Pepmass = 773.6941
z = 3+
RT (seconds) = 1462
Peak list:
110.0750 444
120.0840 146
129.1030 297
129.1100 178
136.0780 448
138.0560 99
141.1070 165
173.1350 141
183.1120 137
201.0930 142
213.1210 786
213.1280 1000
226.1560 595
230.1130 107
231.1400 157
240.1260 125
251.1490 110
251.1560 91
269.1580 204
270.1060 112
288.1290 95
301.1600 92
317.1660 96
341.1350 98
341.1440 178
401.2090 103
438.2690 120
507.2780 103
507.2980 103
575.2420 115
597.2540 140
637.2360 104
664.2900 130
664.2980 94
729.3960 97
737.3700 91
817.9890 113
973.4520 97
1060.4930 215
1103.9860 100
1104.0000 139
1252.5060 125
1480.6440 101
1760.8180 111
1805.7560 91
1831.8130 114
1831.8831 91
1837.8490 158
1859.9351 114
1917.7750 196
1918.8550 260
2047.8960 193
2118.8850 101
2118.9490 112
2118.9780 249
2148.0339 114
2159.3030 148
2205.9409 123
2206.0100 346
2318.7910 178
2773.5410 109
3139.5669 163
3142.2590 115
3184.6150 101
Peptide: ISAESAAYFDYKDESGFPKPP (99%)
Modifications: none
Precursor error: -6.0 ppm
Share of listed intensity explained: 28%
Bond coverage: 10 of 20
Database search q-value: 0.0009
Observed mass: 2318.060 Da
Order not fixed by the main ion series: A7-K12, D13-E14, S15-F17, P18-K19
Ions assigned: 136.0780 -> imm Y; 183.1120 -> b2-H2O+; 213.1210 -> y2+; 230.1130 -> SAA internal; 401.2090 -> b4+; 438.2690 -> y4+; 729.3960 -> y7+; 973.4520 -> y9+; 1760.8180 -> y15+; 1831.8831 -> y16+; 1918.8550 -> y17+; 2047.8960 -> y18+; 2118.9780 -> y19+; 2206.0100 -> y20+

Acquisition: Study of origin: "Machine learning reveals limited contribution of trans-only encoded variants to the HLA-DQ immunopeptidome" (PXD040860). This sample is of Homo sapiens origin. Conditions of this sample: run type: fraction series; strain: IHW09084; material: HLA-homozygous B lymphoblastoid cells; medium: RPMI with 15% fetal bovine serum and sodium pyruvate; extract: HLA-DQ-bound peptides (SPVL3 antibody affinity eluate); fraction: RP-HPLC fraction 23. The workflow contained no protease digestion step. Mass spectrometer: TripleTOF 5600.